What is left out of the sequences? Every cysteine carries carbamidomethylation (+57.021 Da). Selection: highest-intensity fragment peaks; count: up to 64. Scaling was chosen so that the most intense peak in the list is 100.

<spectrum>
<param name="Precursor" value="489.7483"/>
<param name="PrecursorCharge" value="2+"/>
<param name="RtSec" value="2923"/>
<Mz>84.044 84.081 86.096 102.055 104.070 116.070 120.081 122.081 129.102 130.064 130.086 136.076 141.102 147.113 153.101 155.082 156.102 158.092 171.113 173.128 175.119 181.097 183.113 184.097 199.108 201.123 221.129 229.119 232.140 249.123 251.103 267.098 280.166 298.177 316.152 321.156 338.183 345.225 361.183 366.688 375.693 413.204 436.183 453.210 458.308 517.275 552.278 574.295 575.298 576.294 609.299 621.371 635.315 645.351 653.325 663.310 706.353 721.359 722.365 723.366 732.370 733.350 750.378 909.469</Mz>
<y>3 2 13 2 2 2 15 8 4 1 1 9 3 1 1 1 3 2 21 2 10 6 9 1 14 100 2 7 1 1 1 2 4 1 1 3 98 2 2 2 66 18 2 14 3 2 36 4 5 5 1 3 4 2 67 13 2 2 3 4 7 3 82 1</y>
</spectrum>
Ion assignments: y(1) = 175.119 | y(2) = 338.183 | y(3) = 453.210 | y(4) = 552.278 | y(5) = 653.325 | y(6) = 750.378 | y(6)++ = 375.693 | b(2) = 229.119 | y(1)-NH3 = 158.092 | y(2)-NH3 = 321.156 | y(3)-NH3 = 436.183 | y(5)-H2O = 635.315 | y(6)-H2O = 732.370 | y(6)-NH3 = 733.350 | y(6)-H2O++ = 366.688 | a(2) = 201.123 | a(3) = 298.177 | internal-PT-CO = 171.113 | internal-PT-H2O = 181.097 | internal-PT = 199.108 | internal-TVD = 316.152 | internal-PTVD = 413.204 | immonium L/I = 86.096 | immonium Y = 136.076
Assignment: DLPTVDYR
Posterior probability: 0.99
PTMs: none
Chemical formula: C43H67N11O15
Calculated monoisotopic mass: 977.4818 Da
Precursor mass error: +0.2 ppm
Bonds covered: 6 of 7
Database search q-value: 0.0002
Neutral mass: 977.482 Da
Order not shown by the fragments: D1-L2

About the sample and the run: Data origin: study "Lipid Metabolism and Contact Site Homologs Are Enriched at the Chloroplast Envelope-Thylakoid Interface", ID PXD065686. The sample was obtained from Lathyrus oleraceus. Experimental condition: material: chloroplast membrane fraction; extract: sucrose gradient membrane fraction, in-gel tryptic digest. Proteolysis was carried out with trypsin. Spectra were acquired on Orbitrap Eclipse.